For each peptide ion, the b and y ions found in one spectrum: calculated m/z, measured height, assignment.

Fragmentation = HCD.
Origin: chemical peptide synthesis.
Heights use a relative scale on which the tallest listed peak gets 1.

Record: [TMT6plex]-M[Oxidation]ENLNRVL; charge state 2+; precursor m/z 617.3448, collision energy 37
132.102; 0.11 = y1
231.170; 0.33 = y2
377.206; 0.14 = b1
387.271; 0.17 = y3
501.314; 0.22 = y4
502.263; 0.64 = b6^2
506.248; 0.08 = b2
551.797; 0.11 = b7^2
614.398; 0.28 = y5
620.291; 0.44 = b3
728.441; 0.92 = y6
733.375; 0.36 = b4
857.484; 1.00 = y7

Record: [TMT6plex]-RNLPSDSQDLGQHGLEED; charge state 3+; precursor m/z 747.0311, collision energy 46
134.045; 0.11 = y1
193.639; 0.06 = b1^2
250.661; 0.13 = b2^2
307.203; 0.04 = b3^2
355.729; 0.03 = b4^2
386.271; 0.08 = b1
399.245; 0.05 = b5^2
456.759; 0.78 = b6^2
500.275; 0.05 = b7^2
500.314; 0.06 = b2
564.304; 0.13 = b8^2
613.398; 0.05 = b3
621.817; 1.00 = b9^2
678.359; 0.06 = b10^2
699.294; 0.02 = y6
706.870; 0.12 = b11^2
770.899; 0.08 = b12^2
797.483; 0.02 = b5
912.510; 0.10 = b6
999.542; 0.02 = b7
1127.601; 0.01 = b8
1242.628; 0.06 = b9
1412.733; 0.02 = b11

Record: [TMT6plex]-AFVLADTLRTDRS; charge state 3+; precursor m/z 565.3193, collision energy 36
106.050; 0.01 = y1
262.151; 0.28 = y2
301.207; 0.10 = b1
374.209; 0.04 = y6^2
377.178; 0.01 = y3
424.733; 1.00 = y7^2
448.276; 0.21 = b2
478.226; 0.10 = y4
482.246; 0.03 = y8^2
517.765; 0.01 = y9^2
547.344; 0.49 = b3
574.307; 0.04 = y10^2
608.866; 0.03 = b9^2
623.841; 0.03 = y11^2
660.428; 0.21 = b4
697.375; 0.07 = y12^2
716.904; 0.22 = b11^2
846.492; 0.29 = b6

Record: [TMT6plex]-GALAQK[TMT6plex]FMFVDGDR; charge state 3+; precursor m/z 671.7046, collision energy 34
120.081; 0.05 = immonium F
175.119; 0.62 = y1
287.192; 0.05 = b1
347.167; 1.00 = y3
358.229; 0.09 = b2
462.194; 0.04 = y4
471.313; 0.09 = b3
514.337; 0.21 = b6^2
542.350; 0.06 = b4
561.263; 0.03 = y5
587.871; 0.19 = b7^2
653.391; 0.31 = b8^2
670.409; 0.06 = b5
708.331; 0.06 = y6
726.926; 0.19 = b9^2
736.382; 0.03 = y10^2
771.900; 0.04 = y11^2
776.460; 0.10 = b10^2
828.443; 0.04 = y12^2
833.973; 0.66 = b11^2
839.372; 0.04 = y7
862.484; 0.02 = b12^2
863.961; 0.03 = y13^2
919.997; 0.30 = b13^2
986.440; 0.04 = y8

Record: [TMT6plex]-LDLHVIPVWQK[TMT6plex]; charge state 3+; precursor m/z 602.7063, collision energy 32
345.710; 0.06 = y3^2
354.716; 1.00 = b4^2
376.276; 0.13 = y1
404.250; 0.64 = b5^2
443.771; 0.29 = y5^2
458.281; 0.10 = b2
460.792; 0.15 = b6^2
500.313; 0.05 = y6^2
504.334; 0.18 = y2
509.318; 0.02 = b7^2
558.853; 0.04 = b8^2
571.365; 0.19 = b3
690.414; 0.39 = y3
708.424; 0.25 = b4
789.482; 0.09 = y4
807.493; 0.23 = b5
886.535; 0.72 = y5
920.577; 0.23 = b6
999.619; 0.05 = y6
1098.687; 0.01 = y7

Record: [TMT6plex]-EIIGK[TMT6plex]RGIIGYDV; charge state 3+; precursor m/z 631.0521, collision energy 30
118.086; 0.33 = y1
233.113; 1.00 = y2
359.213; 0.50 = b1
472.297; 0.33 = b2
578.384; 0.50 = b6^2
585.381; 0.17 = b3
642.402; 0.17 = b4
653.888; 0.17 = y10^2
663.437; 0.33 = b8^2
710.430; 0.17 = y11^2
719.979; 0.17 = b9^2
748.490; 0.33 = b10^2
766.972; 0.50 = y12^2
830.022; 0.50 = b11^2
887.535; 0.50 = b12^2

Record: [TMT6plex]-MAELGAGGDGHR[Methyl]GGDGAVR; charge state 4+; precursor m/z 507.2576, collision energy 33
175.119; 0.05 = y1
332.509; 0.03 = y10^3
361.211; 0.03 = b1
370.851; 0.03 = y11^3
389.859; 0.06 = y12^3
401.220; 0.02 = y8^2
402.246; 0.12 = y4
408.866; 0.20 = y13^3
432.248; 0.14 = b2
432.545; 0.14 = y14^3
451.552; 0.11 = y15^3
469.749; 0.03 = y9^2
489.247; 0.02 = y16^3
498.260; 0.33 = y10^2
555.774; 0.10 = y11^2
561.290; 0.82 = b3
584.284; 0.22 = y12^2
612.795; 1.00 = y13^2
613.295; 0.61 = b11^2
631.316; 0.03 = y7
648.314; 0.27 = y14^2
674.374; 0.14 = b4
676.824; 0.63 = y15^2
731.396; 0.33 = b5
733.366; 0.05 = y16^2
802.433; 0.03 = b6

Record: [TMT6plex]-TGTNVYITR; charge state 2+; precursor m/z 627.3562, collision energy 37
175.119; 0.56 = y1
276.167; 0.11 = y2
331.218; 0.13 = b1
388.239; 0.07 = b2
389.251; 0.07 = y3
489.287; 0.11 = b3
552.314; 0.12 = y4
603.330; 0.94 = b4
651.382; 0.07 = y5
702.398; 1.00 = b5
765.425; 0.07 = y6
865.462; 0.68 = b6
866.473; 0.19 = y7
923.495; 0.29 = y8
978.546; 0.14 = b7

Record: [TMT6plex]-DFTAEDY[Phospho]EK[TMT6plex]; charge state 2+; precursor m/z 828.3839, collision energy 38
345.197; 1.00 = b1
376.276; 0.62 = y1
492.266; 0.39 = b2
505.318; 0.15 = y2
593.313; 0.43 = b3
664.350; 0.29 = b4
748.348; 0.35 = y3
793.393; 0.24 = b5
863.375; 0.19 = y4
908.420; 0.52 = b6
992.418; 0.03 = y5
1063.455; 0.17 = y6
1151.450; 0.06 = b7
1164.502; 0.09 = y7
1280.492; 0.08 = b8
1311.571; 0.11 = y8

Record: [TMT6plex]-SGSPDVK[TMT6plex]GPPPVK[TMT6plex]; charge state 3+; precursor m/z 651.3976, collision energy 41
286.702; 0.03 = y3^2
317.202; 0.15 = b1
335.228; 0.09 = y4^2
374.224; 0.13 = b2
376.276; 0.49 = y1
383.755; 0.04 = y5^2
461.256; 0.33 = b3
475.344; 0.06 = y2
565.335; 0.30 = b7^2
572.397; 0.44 = y3
590.895; 0.13 = y7^2
593.845; 0.48 = b8^2
640.429; 0.33 = y8^2
642.372; 0.24 = b9^2
669.450; 0.68 = y4
673.335; 1.00 = b5
690.898; 0.05 = b10^2
739.424; 0.02 = b11^2
746.469; 0.09 = y10^2
766.502; 0.40 = y5
772.404; 0.15 = b6
788.959; 0.04 = b12^2
789.985; 0.02 = y11^2
818.495; 0.04 = y12^2
823.524; 0.42 = y6
1129.662; 0.06 = b7
1180.782; 0.02 = y7
1186.683; 0.04 = b8